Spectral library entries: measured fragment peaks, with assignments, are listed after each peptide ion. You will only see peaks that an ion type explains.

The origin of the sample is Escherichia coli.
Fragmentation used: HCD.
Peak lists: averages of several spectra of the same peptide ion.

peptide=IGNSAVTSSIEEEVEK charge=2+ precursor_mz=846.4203
129.1023 <13%> <y1-H2O+>
147.1127 <16%> <y1+>
171.1126 <17%> <b2+>
202.0821 <17%> <internal NS>
215.1389 <8%> <internal IE-CO>
243.1338 <10%> <internal IE>
258.1446 <21%> <y2-H2O+>
273.1191 <12%> <internal NSA>
276.1551 <14%> <y2+>
285.1553 <23%> <b3+>
330.1405 <19%> <internal GNSA>
375.2235 <13%> <y3+>
425.2137 <14%> <b5-H2O+>
426.1970 <11%> <b5-NH3+>
443.2246 <17%> <b5+>
504.2663 <15%> <y4+>
524.2847 <8%> <b6-H2O+>
542.2955 <18%> <b6+>
633.3084 <15%> <y5+>
643.3442 <11%> <b7+>
762.3522 <18%> <y6+>
962.4672 <21%> <y8+>
1049.4983 <39%> <y9+>
1150.5468 <100%> <y10+>
1249.6151 <54%> <y11+>
1320.6512 <23%> <y12+>
1407.6840 <12%> <y13+>
Conf.: 0.99

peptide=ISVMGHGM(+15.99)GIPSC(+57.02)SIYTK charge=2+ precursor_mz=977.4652
136.0752 <18%> <imm. Y>
147.1124 <21%> <y1+>
201.1229 <11%> <b2+>
230.1492 <7%> <y2-H2O+>
248.1605 <39%> <y2+>
282.1803 <21%> <b3-H2O+>
300.1899 <6%> <b3+>
411.2240 <53%> <y3+>
432.1530 <9%> <internal PSC(+57.02)S>
524.3080 <9%> <y4+>
597.3195 <19%> <a6+>
611.3359 <8%> <y5+>
625.3120 <19%> <b6+>
682.3281 <10%> <b7+>
701.8399 <7%> <y13-CH4SO++>
708.3007 <6%> <internal PSC(+57.02)SIY>
733.8374 <12%> <y13++>
762.3502 <8%> <y14++>
771.3644 <8%> <y6+>
795.8691 <6%> <y15-CH4SO++>
822.3837 <12%> <b9-CH4SO+>
827.8670 <9%> <y15++>
828.3724 <10%> <y15++ 13C>
829.3641 <10%> <b8+>
886.3911 <18%> <b9+>
935.4773 <32%> <b10-CH4SO+>
955.4568 <100%> <y8+>
968.4717 <20%> <p-H2O++>
971.4747 <19%> <a10+>
981.4537 <7%> <b10-H2O+>
999.4736 <59%> <b10+>
1050.5457 <11%> <y9-H2O+>
1125.5466 <16%> <y10+>
1265.6099 <19%> <y12-CH4SO+>
1329.6135 <16%> <y12+>
Conf.: 0.99

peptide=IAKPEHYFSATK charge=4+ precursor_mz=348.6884
110.0714 <17%> <imm. H>
120.0808 <37%> <imm. F>
129.1022 <100%> <y1-H2O+>
130.0862 <20%> <y1-NH3+>
136.0755 <89%> <imm. Y>
147.1125 <34%> <y1+>
185.1282 <3%> <b2+>
230.1498 <4%> <y2-H2O+>
248.1602 <10%> <y2+>
319.1971 <4%> <y3+>
364.1606 <4%> <internal PEH>
406.2281 <10%> <y4+>
427.2132 <7%> <y7++>
531.2600 <3%> <y9-H2O++>
540.2596 <11%> <y9++>
553.2974 <5%> <y5+>
676.3762 <3%> <b6+>
716.3586 <5%> <y6+>
Conf.: 0.99